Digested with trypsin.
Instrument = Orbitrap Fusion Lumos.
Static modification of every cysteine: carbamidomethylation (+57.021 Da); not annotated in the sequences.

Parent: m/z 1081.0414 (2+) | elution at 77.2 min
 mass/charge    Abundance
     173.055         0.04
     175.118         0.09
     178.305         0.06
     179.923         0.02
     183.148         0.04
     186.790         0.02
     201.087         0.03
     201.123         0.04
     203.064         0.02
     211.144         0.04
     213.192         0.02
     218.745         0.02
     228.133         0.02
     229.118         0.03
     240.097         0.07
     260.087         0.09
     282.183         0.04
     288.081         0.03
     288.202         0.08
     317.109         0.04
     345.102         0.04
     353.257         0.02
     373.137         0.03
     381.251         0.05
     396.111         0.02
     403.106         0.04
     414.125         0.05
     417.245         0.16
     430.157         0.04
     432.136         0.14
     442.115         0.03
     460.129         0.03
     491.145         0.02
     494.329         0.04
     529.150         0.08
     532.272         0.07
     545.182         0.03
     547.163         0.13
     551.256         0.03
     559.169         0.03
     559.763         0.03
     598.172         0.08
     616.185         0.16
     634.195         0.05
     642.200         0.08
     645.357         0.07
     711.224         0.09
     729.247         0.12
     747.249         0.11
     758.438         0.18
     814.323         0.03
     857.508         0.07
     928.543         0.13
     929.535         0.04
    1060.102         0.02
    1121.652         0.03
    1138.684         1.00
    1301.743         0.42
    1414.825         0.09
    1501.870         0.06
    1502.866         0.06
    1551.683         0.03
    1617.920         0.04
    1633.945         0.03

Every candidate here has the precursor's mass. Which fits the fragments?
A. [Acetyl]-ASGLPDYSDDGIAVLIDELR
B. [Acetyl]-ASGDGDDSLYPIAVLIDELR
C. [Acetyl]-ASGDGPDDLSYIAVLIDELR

The answer is B. b and y ions matched to peaks: 9 for A, 17 for B and 11 for C.

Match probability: 99%
Ion assignments:
ion	m/z
internal GD	173.055
y1	175.118
internal PI-CO	183.148
b2	201.087
internal SL	201.123
internal DS	203.064
internal PI	211.144
internal ID	229.118
b3-H2O	240.097
internal SGD	260.087
internal PIA	282.183
internal DGD	288.081
y2	288.202
internal SGDG	317.109
internal GDGD	345.102
b4	373.137
internal PIAV	381.251
internal DGDD	403.106
y3	417.245
b5	430.157
y4	532.272
b6	545.182
b7-H2O	642.200
y5	645.357
b8	747.249
y6	758.438
y7	857.508
y8	928.543
y10-NH3	1121.652
y10	1138.684
y11	1301.743
y12	1414.825
y13	1501.870
y13 13C	1502.866